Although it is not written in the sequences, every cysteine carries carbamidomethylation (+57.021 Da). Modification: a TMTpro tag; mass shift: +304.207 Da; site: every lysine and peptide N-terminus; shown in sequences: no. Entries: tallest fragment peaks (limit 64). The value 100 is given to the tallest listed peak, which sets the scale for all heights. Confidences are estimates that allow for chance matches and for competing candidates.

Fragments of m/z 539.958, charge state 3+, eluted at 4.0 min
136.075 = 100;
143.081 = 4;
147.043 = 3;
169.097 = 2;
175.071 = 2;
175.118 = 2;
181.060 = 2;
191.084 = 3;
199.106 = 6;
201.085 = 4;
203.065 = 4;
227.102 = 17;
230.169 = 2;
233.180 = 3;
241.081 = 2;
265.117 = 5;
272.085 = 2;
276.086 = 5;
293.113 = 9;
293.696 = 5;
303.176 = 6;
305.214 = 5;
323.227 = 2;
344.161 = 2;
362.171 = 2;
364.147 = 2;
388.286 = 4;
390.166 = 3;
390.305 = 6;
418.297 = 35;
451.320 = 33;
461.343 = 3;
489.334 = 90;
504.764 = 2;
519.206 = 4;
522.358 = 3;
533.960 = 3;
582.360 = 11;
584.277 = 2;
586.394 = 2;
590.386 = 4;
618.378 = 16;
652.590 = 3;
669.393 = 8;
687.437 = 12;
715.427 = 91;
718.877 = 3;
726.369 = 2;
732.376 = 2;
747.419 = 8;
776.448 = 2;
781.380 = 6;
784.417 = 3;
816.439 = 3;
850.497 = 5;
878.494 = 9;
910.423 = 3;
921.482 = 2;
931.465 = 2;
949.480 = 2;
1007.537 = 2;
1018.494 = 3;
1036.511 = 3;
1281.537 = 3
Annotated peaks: y1 451.320, y2 582.360, y3 669.393, y4 784.417, b1 418.297, b2 489.334, b3 618.378, b4 747.419, b6 949.480, b7 1036.511, b5-H2O 816.439, b6-H2O 931.465, b7-H2O 1018.494, a1 390.305, a2 461.343, a3 590.386, a6 921.482, p-H2O+++ 533.960, cleaved tag 305.214
Sequences that fit:
* LAEESDSMK: high, 99%
PTMs: only the fixed ones | Theoretical neutral mass: 1616.8577 Da | Matched intensity: 40% | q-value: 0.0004 | Source protein: Arsenite methyltransferase (AS3MT, Q9HBK9) | Precursor neutral mass: 1616.852 Da | Order not shown by the fragments: none

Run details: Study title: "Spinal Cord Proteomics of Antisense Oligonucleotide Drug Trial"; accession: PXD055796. Species sampled: Homo sapiens. Recorded for this sample: run type: fraction series; material: spinal cord tissue; extract: high-pH reversed-phase peptide fraction; fraction: 57. The digestion used trypsin. Instrument: Orbitrap Astral; fragmentation: HCD.